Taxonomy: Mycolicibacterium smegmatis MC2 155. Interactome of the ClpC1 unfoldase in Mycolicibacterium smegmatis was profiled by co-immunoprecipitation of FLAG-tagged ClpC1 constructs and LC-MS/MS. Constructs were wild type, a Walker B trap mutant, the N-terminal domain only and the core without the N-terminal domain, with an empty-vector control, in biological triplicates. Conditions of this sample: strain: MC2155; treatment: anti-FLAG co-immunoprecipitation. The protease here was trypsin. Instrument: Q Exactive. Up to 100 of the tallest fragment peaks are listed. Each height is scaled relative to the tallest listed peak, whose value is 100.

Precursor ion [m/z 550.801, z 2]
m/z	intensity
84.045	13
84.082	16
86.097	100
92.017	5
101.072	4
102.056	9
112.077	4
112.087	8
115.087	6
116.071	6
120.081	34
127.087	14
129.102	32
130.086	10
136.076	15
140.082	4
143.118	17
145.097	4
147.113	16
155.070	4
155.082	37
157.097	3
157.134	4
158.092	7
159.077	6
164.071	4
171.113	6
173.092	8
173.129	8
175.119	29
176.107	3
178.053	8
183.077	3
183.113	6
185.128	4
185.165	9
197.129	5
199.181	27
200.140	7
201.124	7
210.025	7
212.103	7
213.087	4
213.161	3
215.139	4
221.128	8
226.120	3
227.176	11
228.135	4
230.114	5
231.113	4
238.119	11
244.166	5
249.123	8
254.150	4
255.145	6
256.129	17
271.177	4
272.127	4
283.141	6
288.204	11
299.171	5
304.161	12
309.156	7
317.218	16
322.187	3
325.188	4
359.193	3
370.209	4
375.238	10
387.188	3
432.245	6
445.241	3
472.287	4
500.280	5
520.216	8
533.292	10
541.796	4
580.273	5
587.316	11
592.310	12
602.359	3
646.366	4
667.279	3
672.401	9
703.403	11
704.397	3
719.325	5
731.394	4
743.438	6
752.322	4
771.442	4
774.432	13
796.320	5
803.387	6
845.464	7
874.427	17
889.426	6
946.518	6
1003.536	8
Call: PGTAAGLTDGLK (prob. 0.99)
Modified residues: none
Formula: C47H81N13O17
Explained intensity: 40%
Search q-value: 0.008
Taxon: Mycolicibacterium smegmatis
Precursor neutral mass: 1099.587 Da
Residues the ladder does not order: G6-L7, G10-L11
Labelled peaks:
imm K-NH3	84.082
imm L/I	86.097
a2	127.087
y1-H2O	129.102
y1-NH3	130.086
y1	147.113
b2	155.082
int(GTA-H2O)	212.103
a3	228.135
int(GTA)	230.114
b3-H2O	238.119
b3	256.129
b4-H2O	309.156
y3	317.218
int(GLTD)	387.188
y4	432.245
y5	533.292
parent-H2O 2+	541.796
y7	703.403
y8	774.432
y9	845.464
y10	946.518
y11	1003.536